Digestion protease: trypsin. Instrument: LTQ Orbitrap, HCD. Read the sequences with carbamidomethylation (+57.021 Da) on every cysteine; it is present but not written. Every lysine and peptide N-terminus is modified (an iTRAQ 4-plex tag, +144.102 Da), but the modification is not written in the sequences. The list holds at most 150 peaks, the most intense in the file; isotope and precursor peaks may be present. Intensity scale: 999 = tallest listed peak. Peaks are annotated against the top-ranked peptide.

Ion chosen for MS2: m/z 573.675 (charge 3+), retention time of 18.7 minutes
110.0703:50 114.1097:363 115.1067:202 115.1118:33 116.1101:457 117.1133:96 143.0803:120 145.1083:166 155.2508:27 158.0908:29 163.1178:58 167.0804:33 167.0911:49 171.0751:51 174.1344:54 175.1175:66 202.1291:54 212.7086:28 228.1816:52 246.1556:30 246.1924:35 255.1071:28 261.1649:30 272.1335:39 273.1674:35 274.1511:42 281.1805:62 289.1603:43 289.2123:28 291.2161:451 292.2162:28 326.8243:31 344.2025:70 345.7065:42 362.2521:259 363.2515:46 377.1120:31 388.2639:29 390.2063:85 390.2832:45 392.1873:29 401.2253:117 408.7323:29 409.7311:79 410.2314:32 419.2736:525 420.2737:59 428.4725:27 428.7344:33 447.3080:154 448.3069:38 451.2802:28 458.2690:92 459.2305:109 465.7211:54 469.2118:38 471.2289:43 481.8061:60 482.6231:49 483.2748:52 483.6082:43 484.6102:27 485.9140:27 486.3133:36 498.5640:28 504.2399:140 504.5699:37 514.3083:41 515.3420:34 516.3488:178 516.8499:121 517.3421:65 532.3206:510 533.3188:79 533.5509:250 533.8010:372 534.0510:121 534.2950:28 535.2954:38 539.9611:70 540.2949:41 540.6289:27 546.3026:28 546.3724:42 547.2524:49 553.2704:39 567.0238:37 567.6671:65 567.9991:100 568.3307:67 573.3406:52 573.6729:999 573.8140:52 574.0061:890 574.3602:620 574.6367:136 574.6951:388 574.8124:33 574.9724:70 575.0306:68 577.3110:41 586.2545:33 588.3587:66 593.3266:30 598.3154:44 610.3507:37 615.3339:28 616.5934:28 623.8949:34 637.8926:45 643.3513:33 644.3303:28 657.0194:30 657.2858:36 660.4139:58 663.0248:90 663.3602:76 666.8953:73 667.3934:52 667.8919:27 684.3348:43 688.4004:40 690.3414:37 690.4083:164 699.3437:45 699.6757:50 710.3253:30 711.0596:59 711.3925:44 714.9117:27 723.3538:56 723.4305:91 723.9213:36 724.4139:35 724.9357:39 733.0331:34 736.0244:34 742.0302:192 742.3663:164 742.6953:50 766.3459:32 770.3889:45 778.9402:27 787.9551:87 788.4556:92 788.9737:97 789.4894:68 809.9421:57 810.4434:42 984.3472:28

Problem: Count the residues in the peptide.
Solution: 10 residues in total.

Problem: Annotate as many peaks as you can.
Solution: 114.1097 = reporter ion, 115.1067 = reporter ion, 115.1118 = reporter ion, 116.1101 = reporter ion, 117.1133 = reporter ion, 145.1083 = intact tag, 246.1556 = a1, 274.1511 = b1, 281.1805 = y3^2, 291.2161 = y1, 292.2162 = y1 iso1, 345.7065 = y4^2, 401.2253 = y5-NH3^2, 409.7311 = y5^2, 410.2314 = y5^2 iso1, 447.3080 = y2, 448.3069 = y2 iso1, 451.2802 = b5^2, 482.6231 = y9^3, 567.6671 = parent-H2O^3, 567.9991 = parent-NH3^3, 568.3307 = parent-NH3^3 iso1, 573.6729 = parent^3, 574.0061 = parent^3 iso1, 610.3507 = y7^2, 666.8953 = y8^2, 667.3934 = y8^2 iso1, 667.8919 = y8^2 iso2, 690.4083 = y4, 714.9117 = b9^2, 723.4305 = y9^2

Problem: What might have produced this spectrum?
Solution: EILKEQENRK
P(correct): 99%